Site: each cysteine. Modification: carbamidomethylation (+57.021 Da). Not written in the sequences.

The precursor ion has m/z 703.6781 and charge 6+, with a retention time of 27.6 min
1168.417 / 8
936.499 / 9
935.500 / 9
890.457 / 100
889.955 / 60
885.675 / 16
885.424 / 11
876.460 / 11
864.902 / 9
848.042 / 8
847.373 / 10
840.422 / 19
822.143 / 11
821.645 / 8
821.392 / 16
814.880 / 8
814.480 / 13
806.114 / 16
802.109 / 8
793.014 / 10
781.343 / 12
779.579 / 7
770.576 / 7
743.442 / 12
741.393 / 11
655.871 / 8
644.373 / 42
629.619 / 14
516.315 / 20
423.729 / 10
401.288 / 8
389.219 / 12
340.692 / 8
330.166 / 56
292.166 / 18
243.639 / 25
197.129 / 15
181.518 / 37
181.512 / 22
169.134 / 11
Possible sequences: {"PPPPPPPPSAPNFDSPEYDASQQKHQPGNAEQAVQDLIR": 0.60, "something else": 0.40}
Neutral mass: 4216.025 Da
Fragment ions:
- y5, 644.37
- y4, 516.32
- b3, 292.17
- y7, 814.48
- y6, 743.44
- b4, 389.22
- b10 isotope, 936.50
- b10, 935.50
- y3, 401.29

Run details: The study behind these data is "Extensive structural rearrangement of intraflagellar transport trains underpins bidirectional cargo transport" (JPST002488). organism=Chlamydomonas reinhardtii. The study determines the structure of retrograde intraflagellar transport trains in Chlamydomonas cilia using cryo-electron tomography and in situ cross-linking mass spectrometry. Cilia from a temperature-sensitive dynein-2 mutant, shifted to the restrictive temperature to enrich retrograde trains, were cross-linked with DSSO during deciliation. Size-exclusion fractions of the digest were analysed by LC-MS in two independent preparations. Sample details: strain: CC-4422 (dhc1b-3, mt+); genotype: dhc1b-3 temperature-sensitive dynein-2 heavy chain mutant; material: cilia; treatment: 34 °C for 10 hours, in situ DSSO cross-linking; medium: Tris-acetate-phosphate (TAP); extract: DSSO cross-linked peptides, size exclusion chromatography fraction; fraction: SEC B2. Protease: trypsin. Instrument: Orbitrap Eclipse.